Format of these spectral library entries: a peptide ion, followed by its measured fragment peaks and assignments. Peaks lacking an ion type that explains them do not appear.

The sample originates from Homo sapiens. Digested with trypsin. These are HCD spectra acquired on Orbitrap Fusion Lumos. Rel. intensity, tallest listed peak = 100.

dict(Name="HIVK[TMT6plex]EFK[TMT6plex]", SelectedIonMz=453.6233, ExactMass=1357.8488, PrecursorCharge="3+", Mz=[554.861, 223.155, 110.071, 611.403, 505.327, 251.150, 230.170, 523.345, 652.387, 332.208, 376.276, 586.378, 457.334, 699.463, 570.418, 634.378, 354.243, 350.220, 733.444, 487.307, 418.764, 545.855], RelativeIntensity=[100, 79, 75, 44, 30, 26, 24, 17, 16, 13, 13, 5, 4, 3, 3, 3, 3, 2, 2, 2, 2, 2], annotation=["y5++", "a2", "Imm-H", "y6++", "y4++", "b2", "cleaved tag", "y2", "y3", "b3-H2O", "y1", "internal VK[TMT6plex]E", "internal VK[TMT6plex]", "internal IVK[TMT6plex]E", "internal IVK[TMT6plex]", "y3-H2O", "b4++", "b3", "internal VK[TMT6plex]EF", "internal K[TMT6plex]E", "b5++", "y5-H2O++"])
ID confidence: firm

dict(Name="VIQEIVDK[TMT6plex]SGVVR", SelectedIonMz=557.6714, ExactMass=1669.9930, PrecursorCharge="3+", Mz=[729.926, 665.898, 544.835, 601.377, 185.165, 437.788, 721.416, 495.301, 230.170, 175.119, 720.922, 517.306, 258.109, 213.160, 656.891, 786.467, 371.194, 240.098, 470.260, 341.220, 430.281, 242.150, 230.114, 1088.652, 257.163, 989.587, 215.139, 500.278, 874.568, 572.362, 486.793, 243.133], RelativeIntensity=[100, 87, 71, 67, 63, 63, 61, 43, 37, 20, 20, 18, 14, 14, 13, 10, 9, 8, 8, 7, 7, 6, 5, 5, 4, 4, 4, 4, 3, 3, 3, 3], annotation=["y11++", "y10++", "y8++", "y9++", "a2", "y6++", "y11-NH3++", "y7++", "cleaved tag", "y1", "y11-H2O++", "y5", "internal QE", "b2", "y10-H2O++", "y12++", "internal IQE", "internal QE-H2O", "b4", "b3", "y4", "internal IQ", "internal QE-CO", "y8", "y2-NH3", "y7", "internal EI-CO", "y5-NH3", "y6", "internal VDK[TMT6plex]", "y7-NH3++", "internal EI"])
ID confidence: firm

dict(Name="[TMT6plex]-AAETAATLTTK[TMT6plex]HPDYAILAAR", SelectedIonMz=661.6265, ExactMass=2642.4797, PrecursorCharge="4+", Mz=[989.541, 777.461, 673.371, 230.169, 744.407, 602.334, 843.479, 759.451, 845.458, 892.487, 827.446, 827.981, 501.286, 110.070, 614.398, 900.021, 793.458, 543.358, 175.118, 701.385, 792.957, 213.086, 430.276, 657.374, 1126.601, 951.046, 584.322, 742.433, 950.549, 750.442, 495.276, 447.188, 372.244, 701.050, 376.150, 560.359, 317.193, 623.012, 986.067, 459.313, 441.301, 301.208, 185.091, 677.368, 552.319, 562.655, 697.417, 958.540, 542.352, 645.375, 563.803, 977.553, 657.127, 940.537, 560.269, 473.290, 554.797, 600.349, 136.075, 716.412, 834.478], RelativeIntensity=[100, 67, 64, 63, 53, 52, 43, 42, 42, 34, 33, 30, 30, 29, 26, 26, 24, 23, 22, 20, 20, 20, 20, 19, 19, 19, 17, 16, 14, 14, 13, 13, 12, 12, 12, 11, 11, 11, 10, 10, 9, 9, 9, 8, 8, 8, 7, 7, 7, 7, 7, 6, 6, 6, 6, 5, 5, 5, 5, 5, 5], annotation=["y9", "y7", "b5", "cleaved tag", "b6", "b4", "y13++", "b11++", "b7", "y8", "b7-H2O", "b12++", "b3", "Imm-H", "y6", "y14++", "y12++ iso1", "y5", "y1", "b16+++ iso1", "y12++", "internal PD", "y4", "precursor-NH3++++", "y10", "y15++ iso1", "b4-H2O", "y11++", "y15++", "b11-H2O++", "y9++", "internal PDYA", "b2", "b16+++", "internal PDY", "internal TTK[TMT6plex]", "y3", "b14+++", "y16++", "internal TK[TMT6plex]", "internal TK[TMT6plex]-H2O", "b1", "internal PD-CO", "b15+++", "b12+++", "y13+++", "internal TTK[TMT6plex]H", "b8", "internal TTK[TMT6plex]-H2O", "a5", "y10++", "y16-NH3++", "precursor-H2O++++", "b8-H2O", "internal PDYAI", "a3", "y10-H2O++", "y14+++", "Imm-Y", "a6", "y13-H2O++"])
ID confidence: firm

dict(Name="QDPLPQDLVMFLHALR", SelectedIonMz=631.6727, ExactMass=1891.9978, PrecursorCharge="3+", Mz=[887.491, 341.146, 1215.668, 756.450, 496.299, 986.558, 324.119, 183.149, 454.230, 1214.667, 226.118, 609.383, 244.093, 120.081, 359.241, 436.220, 1100.644, 776.356, 226.082, 720.394, 1099.639, 227.066, 426.235, 175.119, 216.097, 1440.777, 248.653, 553.297, 198.124, 288.203, 1439.775, 110.071, 1342.723, 663.361, 211.144, 357.178, 323.135, 479.272, 444.250, 209.103, 671.872, 551.282, 662.865, 378.730, 322.188], RelativeIntensity=[100, 95, 52, 52, 51, 50, 48, 44, 42, 39, 36, 36, 35, 33, 25, 23, 22, 22, 22, 20, 20, 19, 19, 19, 16, 16, 15, 12, 12, 10, 10, 10, 10, 9, 9, 8, 8, 6, 6, 6, 5, 5, 5, 5, 5], annotation=["y7", "b3", "y10 iso1", "y6", "y4", "y8", "b3-NH3", "internal PL-CO", "b4", "y10", "internal PQ", "y5", "b2", "Imm-F", "y3", "b4-H2O", "y9 iso1", "b7-H2O", "b2-H2O", "y12++", "y9", "b2-NH3", "a4", "y1", "a2", "y12 iso1", "y4++", "internal PQDLV", "internal PQ-CO", "y2", "y12", "Imm-H", "y11", "y11-NH3++", "internal PL", "internal QDL", "b3-H2O", "y4-NH3", "y7++", "internal HA", "y11++", "b5", "y11-H2O++", "y6++", "internal LHA"])
ID confidence: firm

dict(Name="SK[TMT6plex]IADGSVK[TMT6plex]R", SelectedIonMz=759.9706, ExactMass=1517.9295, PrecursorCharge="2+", Mz=[775.499, 751.459, 744.445, 750.966, 230.169, 1344.800, 175.118, 388.252, 445.297, 672.912, 1074.648, 961.561, 890.524, 558.378, 629.415, 888.498, 530.388, 601.388, 1316.830, 716.456, 987.573, 944.543, 873.499, 1057.628, 801.472, 532.371, 417.300, 515.346, 537.820], RelativeIntensity=[100, 92, 76, 43, 29, 24, 23, 20, 20, 15, 13, 13, 9, 8, 7, 6, 5, 5, 5, 5, 4, 4, 4, 4, 3, 3, 3, 3, 2], annotation=["y5", "precursor-NH3++", "b5", "precursor-H2O++", "cleaved tag", "b9", "y1", "y5++", "b2", "b9++", "y8", "y7", "y6", "b3", "b4", "b7", "a3", "internal GSVK[TMT6plex]", "a9", "y9++", "b8", "y7-NH3", "y6-NH3", "y8-NH3", "b6", "y2", "a2", "y2-NH3", "y8++"])
ID confidence: firm